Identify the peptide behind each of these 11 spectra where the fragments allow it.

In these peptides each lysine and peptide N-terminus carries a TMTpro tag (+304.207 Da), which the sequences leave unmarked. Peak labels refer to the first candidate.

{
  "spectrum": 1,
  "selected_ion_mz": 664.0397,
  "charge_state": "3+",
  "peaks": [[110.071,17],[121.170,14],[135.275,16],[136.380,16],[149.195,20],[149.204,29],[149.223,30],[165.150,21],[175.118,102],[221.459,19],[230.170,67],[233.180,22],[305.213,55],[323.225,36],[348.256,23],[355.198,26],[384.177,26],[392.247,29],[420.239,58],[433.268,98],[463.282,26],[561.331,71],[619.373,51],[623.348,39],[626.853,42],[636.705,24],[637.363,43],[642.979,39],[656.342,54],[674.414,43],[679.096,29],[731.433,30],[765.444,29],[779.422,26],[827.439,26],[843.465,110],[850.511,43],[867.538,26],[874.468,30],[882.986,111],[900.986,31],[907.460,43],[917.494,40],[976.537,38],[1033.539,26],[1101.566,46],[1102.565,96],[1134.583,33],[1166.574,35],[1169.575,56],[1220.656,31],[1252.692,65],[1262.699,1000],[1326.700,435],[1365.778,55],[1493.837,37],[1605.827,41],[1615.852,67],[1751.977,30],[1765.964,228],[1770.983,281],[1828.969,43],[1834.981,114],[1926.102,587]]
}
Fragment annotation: 175.118: y1 +R, 867.538: y4 +PYK, 779.422: y11(2+), 433.268: b1 +Q, 561.331: b2 +Q, 674.414: b3 +I, 731.433: b4 +G, 976.537: b7 +SSA, 850.511: y4-NH3, 1252.692: y9-CH4SO, 1365.778: y10-CH4SO, 1493.837: y11-CH4SO, 305.213: cleaved tag
Peptide candidates: {"QQIGSSAM(ox)PYKR": "80%"}

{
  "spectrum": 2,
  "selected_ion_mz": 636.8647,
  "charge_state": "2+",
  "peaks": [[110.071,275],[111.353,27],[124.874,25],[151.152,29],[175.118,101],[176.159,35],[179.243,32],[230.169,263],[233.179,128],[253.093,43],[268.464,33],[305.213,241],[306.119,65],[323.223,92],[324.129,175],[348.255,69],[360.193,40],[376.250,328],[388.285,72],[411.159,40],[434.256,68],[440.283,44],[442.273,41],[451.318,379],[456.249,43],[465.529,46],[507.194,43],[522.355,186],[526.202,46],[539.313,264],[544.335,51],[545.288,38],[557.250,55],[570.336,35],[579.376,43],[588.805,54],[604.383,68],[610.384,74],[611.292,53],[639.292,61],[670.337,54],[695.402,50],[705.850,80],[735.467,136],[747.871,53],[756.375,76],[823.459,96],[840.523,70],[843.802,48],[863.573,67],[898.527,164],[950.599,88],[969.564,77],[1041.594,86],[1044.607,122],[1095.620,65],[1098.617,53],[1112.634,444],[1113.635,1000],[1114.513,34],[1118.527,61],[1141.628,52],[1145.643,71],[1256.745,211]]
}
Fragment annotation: -
Peptide candidates: unknown

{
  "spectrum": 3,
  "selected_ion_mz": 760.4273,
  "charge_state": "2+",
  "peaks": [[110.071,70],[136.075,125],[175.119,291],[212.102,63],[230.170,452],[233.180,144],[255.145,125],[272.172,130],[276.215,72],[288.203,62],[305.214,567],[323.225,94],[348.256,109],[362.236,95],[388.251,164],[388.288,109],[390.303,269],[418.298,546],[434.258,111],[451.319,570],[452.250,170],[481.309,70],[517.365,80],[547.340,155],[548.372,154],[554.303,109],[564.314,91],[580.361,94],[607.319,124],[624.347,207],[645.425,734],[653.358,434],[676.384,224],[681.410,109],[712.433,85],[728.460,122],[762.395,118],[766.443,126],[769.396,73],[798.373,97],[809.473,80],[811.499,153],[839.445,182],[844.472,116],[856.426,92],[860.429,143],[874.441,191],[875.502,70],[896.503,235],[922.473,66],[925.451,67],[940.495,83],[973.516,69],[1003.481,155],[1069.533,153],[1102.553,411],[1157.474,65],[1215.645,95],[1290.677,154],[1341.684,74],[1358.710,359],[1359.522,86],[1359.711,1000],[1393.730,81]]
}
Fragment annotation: 451.319: y1 +K, 580.361: y2 +E, 681.410: y3 +T, 844.472: y4 +Y, 973.516: y5 +E, 1102.553: y6 +E, 418.298: b1 +L, 547.340: b2 +E, 676.384: b3 +E, 839.445: b4 +Y, 940.495: b5 +T, 1069.533: b6 +E, 390.303: a1, 136.075: Y immonium, 305.214: cleaved tag
Peptide candidates: {"LEEYTEK": "90%"}
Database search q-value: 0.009

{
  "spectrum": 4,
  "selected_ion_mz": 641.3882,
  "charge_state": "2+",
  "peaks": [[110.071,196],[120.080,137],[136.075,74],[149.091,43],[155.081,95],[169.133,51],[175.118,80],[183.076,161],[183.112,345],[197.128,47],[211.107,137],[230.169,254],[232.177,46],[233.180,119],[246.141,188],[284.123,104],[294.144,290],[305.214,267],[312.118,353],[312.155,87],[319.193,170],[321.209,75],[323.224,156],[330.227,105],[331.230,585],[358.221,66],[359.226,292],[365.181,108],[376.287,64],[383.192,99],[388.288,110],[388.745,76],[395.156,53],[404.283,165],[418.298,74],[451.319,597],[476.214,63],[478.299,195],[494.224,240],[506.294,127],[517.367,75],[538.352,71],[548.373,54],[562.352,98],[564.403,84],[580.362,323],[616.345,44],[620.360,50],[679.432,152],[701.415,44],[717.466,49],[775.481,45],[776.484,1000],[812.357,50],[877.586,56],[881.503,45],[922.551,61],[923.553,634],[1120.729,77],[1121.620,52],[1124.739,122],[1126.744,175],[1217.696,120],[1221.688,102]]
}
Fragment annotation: -
Peptide candidates: unknown

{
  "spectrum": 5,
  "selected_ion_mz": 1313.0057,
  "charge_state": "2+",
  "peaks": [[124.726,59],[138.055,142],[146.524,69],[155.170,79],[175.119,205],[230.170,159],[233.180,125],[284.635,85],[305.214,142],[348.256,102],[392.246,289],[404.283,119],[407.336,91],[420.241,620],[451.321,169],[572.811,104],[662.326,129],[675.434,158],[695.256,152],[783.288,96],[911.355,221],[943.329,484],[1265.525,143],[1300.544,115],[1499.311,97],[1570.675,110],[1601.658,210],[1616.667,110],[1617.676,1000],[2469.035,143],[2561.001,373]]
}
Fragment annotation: -
Peptide candidates: no peptide assigned

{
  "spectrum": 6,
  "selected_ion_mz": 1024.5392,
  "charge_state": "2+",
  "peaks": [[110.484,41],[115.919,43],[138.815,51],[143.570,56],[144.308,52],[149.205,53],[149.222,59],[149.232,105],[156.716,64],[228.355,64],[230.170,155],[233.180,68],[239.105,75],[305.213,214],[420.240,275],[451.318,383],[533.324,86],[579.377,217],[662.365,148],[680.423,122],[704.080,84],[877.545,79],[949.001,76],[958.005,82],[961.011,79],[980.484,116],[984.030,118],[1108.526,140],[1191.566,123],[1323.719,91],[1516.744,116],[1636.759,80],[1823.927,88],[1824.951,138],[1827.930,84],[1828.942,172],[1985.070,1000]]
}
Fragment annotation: 451.318: y1 +K, 579.377: y2 +Q, 680.423: y3 +T, 420.240: b1 +D, 533.324: b2 +I, 662.365: b3 +E, 1108.526: b7, 1191.566: b8-CH4SO, 305.213: cleaved tag
Peptide candidates: {"DIETSEEM(ox)LTQK": "95%"}
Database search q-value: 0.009

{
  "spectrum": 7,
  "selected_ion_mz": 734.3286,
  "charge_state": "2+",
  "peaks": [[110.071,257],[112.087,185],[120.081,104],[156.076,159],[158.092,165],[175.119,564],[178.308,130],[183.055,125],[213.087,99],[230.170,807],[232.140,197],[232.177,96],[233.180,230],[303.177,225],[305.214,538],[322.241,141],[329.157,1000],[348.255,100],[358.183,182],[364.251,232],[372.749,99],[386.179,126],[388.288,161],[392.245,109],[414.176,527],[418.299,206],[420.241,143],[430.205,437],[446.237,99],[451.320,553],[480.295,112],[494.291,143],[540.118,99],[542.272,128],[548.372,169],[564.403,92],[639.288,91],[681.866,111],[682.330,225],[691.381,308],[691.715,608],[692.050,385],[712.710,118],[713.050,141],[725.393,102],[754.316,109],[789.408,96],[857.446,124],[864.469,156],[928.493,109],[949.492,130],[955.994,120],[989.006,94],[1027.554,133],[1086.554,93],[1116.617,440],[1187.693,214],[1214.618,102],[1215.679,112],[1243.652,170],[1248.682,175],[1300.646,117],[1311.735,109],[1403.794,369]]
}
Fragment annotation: -
Peptide candidates: unidentified

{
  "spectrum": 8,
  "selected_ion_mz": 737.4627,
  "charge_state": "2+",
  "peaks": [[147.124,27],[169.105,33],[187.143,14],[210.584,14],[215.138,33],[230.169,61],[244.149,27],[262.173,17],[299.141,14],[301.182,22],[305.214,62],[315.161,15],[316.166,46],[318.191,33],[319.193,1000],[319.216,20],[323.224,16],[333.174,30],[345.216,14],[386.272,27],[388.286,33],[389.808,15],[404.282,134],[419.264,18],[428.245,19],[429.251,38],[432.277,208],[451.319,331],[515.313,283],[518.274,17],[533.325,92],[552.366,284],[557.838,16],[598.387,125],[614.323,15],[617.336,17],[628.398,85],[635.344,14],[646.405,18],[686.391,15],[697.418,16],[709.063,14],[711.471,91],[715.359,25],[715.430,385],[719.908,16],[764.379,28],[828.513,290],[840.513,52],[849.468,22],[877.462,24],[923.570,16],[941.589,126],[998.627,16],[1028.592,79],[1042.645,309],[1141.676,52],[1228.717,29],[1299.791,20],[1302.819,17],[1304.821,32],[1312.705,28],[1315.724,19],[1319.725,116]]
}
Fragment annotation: -
Peptide candidates: no reliable match

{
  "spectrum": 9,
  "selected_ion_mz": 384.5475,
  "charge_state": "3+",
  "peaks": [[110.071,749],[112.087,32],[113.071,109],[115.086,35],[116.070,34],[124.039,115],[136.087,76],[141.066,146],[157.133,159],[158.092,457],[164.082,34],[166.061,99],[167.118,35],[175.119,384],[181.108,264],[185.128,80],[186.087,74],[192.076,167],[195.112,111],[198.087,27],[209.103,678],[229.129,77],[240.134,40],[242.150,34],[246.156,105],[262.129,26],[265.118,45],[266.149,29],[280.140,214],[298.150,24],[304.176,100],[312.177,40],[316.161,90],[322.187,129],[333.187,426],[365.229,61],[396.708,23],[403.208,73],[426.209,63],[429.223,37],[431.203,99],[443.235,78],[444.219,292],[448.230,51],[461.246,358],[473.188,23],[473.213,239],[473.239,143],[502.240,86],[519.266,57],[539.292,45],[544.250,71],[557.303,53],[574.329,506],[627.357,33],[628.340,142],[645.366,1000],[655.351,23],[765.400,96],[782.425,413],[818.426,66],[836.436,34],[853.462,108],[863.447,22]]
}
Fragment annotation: -
Peptide candidates: not identified

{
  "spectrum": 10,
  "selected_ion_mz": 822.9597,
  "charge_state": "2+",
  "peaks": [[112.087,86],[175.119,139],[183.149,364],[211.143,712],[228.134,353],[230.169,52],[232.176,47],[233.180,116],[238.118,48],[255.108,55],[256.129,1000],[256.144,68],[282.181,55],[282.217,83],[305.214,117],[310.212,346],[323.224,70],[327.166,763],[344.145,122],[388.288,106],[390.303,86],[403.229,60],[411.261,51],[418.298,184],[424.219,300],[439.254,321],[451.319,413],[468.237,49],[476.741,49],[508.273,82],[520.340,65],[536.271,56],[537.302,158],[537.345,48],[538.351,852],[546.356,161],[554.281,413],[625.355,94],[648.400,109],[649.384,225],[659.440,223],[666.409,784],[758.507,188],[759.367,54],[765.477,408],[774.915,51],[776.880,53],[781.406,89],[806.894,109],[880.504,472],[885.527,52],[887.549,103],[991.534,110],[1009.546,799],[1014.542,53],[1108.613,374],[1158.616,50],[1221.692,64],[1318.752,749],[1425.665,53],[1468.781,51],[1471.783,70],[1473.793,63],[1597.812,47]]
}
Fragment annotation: -
Peptide candidates: unassigned

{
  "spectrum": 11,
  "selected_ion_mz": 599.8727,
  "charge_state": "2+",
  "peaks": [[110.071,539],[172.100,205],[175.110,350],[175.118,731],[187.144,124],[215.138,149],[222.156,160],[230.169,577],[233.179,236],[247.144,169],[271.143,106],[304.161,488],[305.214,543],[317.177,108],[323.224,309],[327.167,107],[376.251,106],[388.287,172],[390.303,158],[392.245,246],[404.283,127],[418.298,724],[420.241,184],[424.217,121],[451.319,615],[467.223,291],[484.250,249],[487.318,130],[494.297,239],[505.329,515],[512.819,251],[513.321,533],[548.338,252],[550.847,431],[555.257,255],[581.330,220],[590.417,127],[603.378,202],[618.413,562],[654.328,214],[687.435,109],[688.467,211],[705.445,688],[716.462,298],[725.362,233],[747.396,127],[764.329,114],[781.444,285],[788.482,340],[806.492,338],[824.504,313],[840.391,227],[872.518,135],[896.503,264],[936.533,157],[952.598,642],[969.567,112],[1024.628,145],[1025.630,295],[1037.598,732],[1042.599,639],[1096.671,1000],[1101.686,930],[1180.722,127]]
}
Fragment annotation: -
Peptide candidates: no peptide assigned

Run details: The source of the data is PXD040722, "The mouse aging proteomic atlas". The biological material was derived from Mus musculus. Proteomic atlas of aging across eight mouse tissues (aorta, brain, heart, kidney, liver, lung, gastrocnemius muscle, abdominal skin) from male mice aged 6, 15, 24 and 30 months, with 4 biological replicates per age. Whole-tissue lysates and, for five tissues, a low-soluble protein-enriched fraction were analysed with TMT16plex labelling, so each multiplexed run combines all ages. Proteins were proteolysed with trypsin. The peptides were measured on Orbitrap Fusion Lumos.